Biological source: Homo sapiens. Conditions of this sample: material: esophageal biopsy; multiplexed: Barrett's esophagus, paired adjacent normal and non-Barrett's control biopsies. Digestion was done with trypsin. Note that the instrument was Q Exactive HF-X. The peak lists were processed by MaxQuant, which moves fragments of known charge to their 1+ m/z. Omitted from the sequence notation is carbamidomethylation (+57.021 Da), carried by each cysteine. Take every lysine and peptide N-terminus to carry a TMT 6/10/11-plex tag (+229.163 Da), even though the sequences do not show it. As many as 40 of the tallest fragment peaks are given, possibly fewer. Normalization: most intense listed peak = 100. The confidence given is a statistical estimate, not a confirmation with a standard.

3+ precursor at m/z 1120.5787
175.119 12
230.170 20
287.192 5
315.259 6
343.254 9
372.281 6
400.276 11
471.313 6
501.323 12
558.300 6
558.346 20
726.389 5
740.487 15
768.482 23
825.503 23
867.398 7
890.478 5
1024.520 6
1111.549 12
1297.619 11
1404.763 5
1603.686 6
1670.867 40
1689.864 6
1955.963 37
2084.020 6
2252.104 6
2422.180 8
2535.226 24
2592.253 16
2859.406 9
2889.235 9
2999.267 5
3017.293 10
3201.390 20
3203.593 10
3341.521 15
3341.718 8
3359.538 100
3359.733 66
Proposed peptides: no confident match
Neutral mass: 3358.714 Da